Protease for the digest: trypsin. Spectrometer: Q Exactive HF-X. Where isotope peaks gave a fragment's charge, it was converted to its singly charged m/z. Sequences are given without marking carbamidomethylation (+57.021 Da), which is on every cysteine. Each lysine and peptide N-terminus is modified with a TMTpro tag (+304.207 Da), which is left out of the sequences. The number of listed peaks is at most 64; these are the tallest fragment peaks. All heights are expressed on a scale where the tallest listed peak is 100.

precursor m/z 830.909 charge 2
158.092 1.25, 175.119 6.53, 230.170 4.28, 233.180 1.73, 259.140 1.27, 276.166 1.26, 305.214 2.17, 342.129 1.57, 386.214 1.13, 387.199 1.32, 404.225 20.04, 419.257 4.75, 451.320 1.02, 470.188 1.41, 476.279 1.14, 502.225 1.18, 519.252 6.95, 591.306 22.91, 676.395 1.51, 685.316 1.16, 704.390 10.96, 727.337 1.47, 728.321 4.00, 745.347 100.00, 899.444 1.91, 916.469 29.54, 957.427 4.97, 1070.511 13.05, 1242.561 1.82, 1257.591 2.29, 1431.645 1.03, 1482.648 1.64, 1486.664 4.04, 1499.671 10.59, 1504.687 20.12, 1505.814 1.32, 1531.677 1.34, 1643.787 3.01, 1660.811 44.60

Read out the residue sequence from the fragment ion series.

The precursor's neutral mass is 1659.803 Da, given m/z 830.909 and charge 2+.

With water plus a proton (19.018) as the starting point, the y ladder from the C-terminus reads:
y1 175.119: +156.101 = R
y2 276.166: +101.047 = T
y3 404.225: +128.059 = Q
y4 519.252: +115.027 = D
y6 745.347: +226.095 = a gap (could be E + P, in either order)
y8 957.427: +212.080 = a gap (could be D + P, in either order)
y9 1070.511: +113.084 = L/I
y11 1242.561: +172.050 = a gap (could be D + G, in either order)
Taking the last y ion from MH+ leaves 418.25 = N with the terminal +304.21

Series: b; read from: N-terminus; start: a proton (1.007):
b1 419.257: +418.250 = N with the terminal +304.21
b2 476.279: +57.022 = G
b3 591.306: +115.027 = D
b4 704.390: +113.084 = L/I
b6 916.469: +212.079 = a gap (could be D + P, in either order)
b ion 1257.591: +341.122 = a gap, left open
Delta (MH+ - H2O - last b): 385.21 = a gap, left open

What the steps support is NGDL<gap 212.079><gap 226.095>DQTR; they leave the rest open. Read L as L or I.

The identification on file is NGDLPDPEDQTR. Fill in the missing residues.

212.079 Da is PD, whose residues add up to 212.080.
226.095 Da is PE, whose residues add up to 226.095.
Calculated mass 1659.802 Da; observed 1659.803 Da.

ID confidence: 0.99
Annotated peaks: 158.09 (y1-NH3); 175.12 (y1); 259.14 (y2-NH3); 276.17 (y2); 305.21 (whole tag); 342.13 (int(DPE)); 386.21 (y3-H2O); 387.20 (y3-NH3); 404.23 (y3); 419.26 (b1); 470.19 (int(PEDQ)); 476.28 (b2); 502.23 (y4-NH3); 519.25 (y4); 591.31 (b3); 676.40 (a4); 704.39 (b4); 727.34 (y6-H2O); 728.32 (y6-NH3); 745.35 (y6); 899.44 (b6-NH3); 916.47 (b6); 957.43 (y8); 1070.51 (y9); 1242.56 (y11); 1257.59 (b9); 1660.81 (precursor)